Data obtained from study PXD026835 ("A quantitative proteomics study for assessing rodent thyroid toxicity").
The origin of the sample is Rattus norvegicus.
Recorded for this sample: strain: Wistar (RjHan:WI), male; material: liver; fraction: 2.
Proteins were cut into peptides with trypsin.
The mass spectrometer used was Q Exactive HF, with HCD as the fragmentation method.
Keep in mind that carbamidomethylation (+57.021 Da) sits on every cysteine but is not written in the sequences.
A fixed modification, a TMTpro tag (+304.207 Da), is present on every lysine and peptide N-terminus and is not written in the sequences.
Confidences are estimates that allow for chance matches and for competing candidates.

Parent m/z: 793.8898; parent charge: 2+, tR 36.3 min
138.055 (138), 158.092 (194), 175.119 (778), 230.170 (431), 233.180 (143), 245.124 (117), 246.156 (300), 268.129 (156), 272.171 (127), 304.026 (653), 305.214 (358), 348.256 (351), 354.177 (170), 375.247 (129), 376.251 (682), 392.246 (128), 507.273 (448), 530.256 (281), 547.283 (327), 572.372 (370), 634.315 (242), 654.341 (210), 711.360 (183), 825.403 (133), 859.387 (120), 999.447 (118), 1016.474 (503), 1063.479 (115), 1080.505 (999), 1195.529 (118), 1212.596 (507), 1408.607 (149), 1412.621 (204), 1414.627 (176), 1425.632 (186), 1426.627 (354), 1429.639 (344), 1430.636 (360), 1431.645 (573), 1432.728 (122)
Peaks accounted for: 1080.505 -> y(10), 175.119 -> y(1), 507.273 -> b(2), 305.214 -> cleaved tag, 547.283 -> y(5), 530.256 -> y(5)-17, 634.315 -> y(6), 654.341 -> b(3), 158.092 -> y(1)-17, 711.360 -> b(4), 825.403 -> b(5), 392.246 -> b(1), 859.387 -> y(8)-17, 1195.529 -> y(11), 245.124 -> y(2)-17, 1063.479 -> y(10)-17
Candidate sequences:
* SDFGNQSPSTSR 99%
PTMs: only the fixed ones
Molecular formula: C59[13C]7H104N18[15N]2O25
Calculated monoisotopic mass: 1585.7657 Da
Matched intensity: 40%
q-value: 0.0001
Source protein: Torsin-1A-interacting protein 1 (Tor1aip1, Q5PQX1)
Precursor neutral mass: 1585.765 Da
Residues whose order the peaks leave open: P8-S11